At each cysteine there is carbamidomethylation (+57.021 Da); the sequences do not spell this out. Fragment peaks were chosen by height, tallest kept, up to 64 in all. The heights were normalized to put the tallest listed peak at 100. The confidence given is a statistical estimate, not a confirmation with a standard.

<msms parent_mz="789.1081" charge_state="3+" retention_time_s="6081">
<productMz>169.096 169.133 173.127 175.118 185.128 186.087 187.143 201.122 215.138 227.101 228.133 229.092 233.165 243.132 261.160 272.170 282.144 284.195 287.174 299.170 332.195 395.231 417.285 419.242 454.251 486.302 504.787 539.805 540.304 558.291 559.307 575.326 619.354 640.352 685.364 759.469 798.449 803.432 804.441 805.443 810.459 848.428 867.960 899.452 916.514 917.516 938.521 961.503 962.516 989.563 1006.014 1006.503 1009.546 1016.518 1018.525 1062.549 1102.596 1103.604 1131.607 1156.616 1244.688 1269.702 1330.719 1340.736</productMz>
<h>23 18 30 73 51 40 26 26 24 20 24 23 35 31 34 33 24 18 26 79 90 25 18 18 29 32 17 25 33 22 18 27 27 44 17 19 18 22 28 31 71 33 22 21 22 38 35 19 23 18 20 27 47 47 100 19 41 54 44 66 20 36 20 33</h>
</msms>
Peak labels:
y(1) +R 175.118
y(4) +HAA 454.251
y(6) +SV 640.352
y(8) +GL 810.459
y(9) +Q 938.521
y(10) +A 1009.546
y(11) +F 1156.616
y(12) +I 1269.702
y(13) +A 1340.736
b(2) +QG 186.087
b(3) +L 299.170
b(3)-NH3 282.144
b(4)-NH3 395.231
b(5)-NH3 558.291
b(10)-H2O^2 539.805
internal GLL 284.195
internal AIF 332.195
b(10)-H2O^2 iso1 540.304
Hits:
1. QGLLYVITHAIFAQGLSVHAAR	99%
Modified residues: none
Intensity explained: 38%
Bonds covered: 11 of 21
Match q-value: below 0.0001
Source protein: Bifunctional uridylyltransferase/uridylyl-removing enzyme (glnD, A0A0K2GAR8)
Protein's organism: Nitrospira moscoviensis

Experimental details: Species: Nitrospira moscoviensis. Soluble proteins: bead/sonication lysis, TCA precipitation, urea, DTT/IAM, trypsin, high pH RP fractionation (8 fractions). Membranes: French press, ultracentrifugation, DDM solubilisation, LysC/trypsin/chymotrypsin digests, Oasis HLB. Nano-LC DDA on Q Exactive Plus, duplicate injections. Sample conditions: run type: fraction series; strain: M-1; genome: NZ_CP011801.1; material: cells; medium: NOB mineral salts medium with nitrite; setting: membrane bioreactor, steady state; extract: soluble protein fraction, high pH reversed-phase fractionated; fraction: high pH fraction 8. Digestion protease: trypsin.